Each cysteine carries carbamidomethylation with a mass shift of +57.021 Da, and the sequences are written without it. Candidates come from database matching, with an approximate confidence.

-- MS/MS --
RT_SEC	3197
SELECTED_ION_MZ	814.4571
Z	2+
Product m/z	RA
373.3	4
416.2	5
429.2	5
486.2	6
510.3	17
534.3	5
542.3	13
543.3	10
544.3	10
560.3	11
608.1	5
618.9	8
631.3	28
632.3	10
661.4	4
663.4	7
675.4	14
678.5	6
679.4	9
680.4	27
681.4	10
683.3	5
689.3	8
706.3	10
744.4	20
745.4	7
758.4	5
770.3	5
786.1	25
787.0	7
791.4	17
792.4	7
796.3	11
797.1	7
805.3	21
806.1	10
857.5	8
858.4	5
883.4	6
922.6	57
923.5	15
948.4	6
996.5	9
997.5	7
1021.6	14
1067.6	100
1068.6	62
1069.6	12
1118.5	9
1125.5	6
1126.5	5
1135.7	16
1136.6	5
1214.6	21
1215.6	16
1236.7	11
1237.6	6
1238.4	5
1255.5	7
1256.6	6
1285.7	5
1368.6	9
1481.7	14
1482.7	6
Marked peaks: [(373.3, "y3"), (510.3, "y4"), (618.9, "y11++"), (663.4, "y6-NH3"), (675.4, "y12++"), (680.4, "y6"), (681.4, "y6 iso1"), (689.3, "b6-NH3"), (706.3, "b6"), (791.4, "y7-H2O"), (805.3, "p-H2O++"), (922.6, "y8"), (923.5, "y8 iso1"), (948.4, "b8"), (1021.6, "y9"), (1118.5, "b10"), (1135.7, "y10"), (1136.6, "y10 iso1"), (1236.7, "y11"), (1255.5, "b11"), (1256.6, "b11 iso1"), (1368.6, "b12"), (1481.7, "b13"), (1482.7, "b13 iso1")]
Shortlist:
* YDITNVLEGIHLIK, 0.99
PTMs: none
Error: +0.9 ppm
Matched intensity: 39%
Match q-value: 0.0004
Precursor neutral mass: 1626.900 Da
Peptide ends: one end was not made by the enzyme
Residues whose order the peaks leave open: Y1-D2, L7-E8, G9-I10

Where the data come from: Sample conditions: run type: standard; material: synthetic tryptic peptide pool. Acquisition details: instrument Orbitrap Fusion ETD, fragmentation CID. Expect fragment mass errors of up to 0.5 m/z. Source: synthetic peptides.